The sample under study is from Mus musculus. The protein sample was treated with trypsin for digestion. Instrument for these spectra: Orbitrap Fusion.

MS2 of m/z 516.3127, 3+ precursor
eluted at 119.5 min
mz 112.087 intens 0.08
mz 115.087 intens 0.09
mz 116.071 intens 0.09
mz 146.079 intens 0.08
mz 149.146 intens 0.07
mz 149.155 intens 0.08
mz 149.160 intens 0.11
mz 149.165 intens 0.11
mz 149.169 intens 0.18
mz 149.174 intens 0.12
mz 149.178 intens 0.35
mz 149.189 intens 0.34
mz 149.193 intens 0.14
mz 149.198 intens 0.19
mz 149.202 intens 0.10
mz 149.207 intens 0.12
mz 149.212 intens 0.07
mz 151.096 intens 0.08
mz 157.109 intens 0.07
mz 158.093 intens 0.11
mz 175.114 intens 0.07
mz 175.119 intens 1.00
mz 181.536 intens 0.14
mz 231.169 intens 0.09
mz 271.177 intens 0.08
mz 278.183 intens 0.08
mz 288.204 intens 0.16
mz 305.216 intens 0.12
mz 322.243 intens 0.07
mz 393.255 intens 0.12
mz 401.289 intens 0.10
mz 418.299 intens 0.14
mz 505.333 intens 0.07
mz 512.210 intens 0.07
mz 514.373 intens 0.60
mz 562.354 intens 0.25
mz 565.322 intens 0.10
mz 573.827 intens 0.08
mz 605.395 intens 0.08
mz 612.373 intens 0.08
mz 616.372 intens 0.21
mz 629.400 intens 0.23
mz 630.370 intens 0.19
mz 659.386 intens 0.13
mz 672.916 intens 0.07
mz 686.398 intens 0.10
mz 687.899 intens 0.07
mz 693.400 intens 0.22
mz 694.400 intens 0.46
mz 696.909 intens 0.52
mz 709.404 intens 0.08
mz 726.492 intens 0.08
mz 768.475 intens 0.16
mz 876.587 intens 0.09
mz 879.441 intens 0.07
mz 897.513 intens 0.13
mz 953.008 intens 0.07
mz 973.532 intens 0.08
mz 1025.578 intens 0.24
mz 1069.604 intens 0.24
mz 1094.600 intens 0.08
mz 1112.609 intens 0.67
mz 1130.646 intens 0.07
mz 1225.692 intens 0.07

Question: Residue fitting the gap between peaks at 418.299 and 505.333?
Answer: Difference 87.034, in line with serine (S) (residue mass 87.032).

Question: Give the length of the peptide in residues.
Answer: Length: 11 residues.

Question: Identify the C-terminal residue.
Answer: Arginine, R.

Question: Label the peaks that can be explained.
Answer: 175.119 -> y1 | 288.204 -> y2 | 401.289 -> y3 | 514.373 -> y4 | 629.400 -> y5 | 393.255 -> y6++ | 565.322 -> y10++ | 418.299 -> b1 | 505.333 -> b2 | 562.354 -> b3 | 573.827 -> b8++ | 630.370 -> b9++ | 157.109 -> y1-H2O | 158.093 -> y1-NH3 | 271.177 -> y2-NH3 | 612.373 -> y5-NH3 | 768.475 -> y6-NH3 | 897.513 -> y7-NH3 | 1025.578 -> y9-NH3 | 1112.609 -> y10-NH3 | 112.087 -> immonium R-NH3 | 305.216 -> intact tag

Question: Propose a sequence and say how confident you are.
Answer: [+304.2071]-LSGAERDLLLR
Confidence: very high, 99%
Could also be: none

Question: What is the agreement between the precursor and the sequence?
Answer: The error is 0.0 ppm, given a calculated m/z of 516.3127.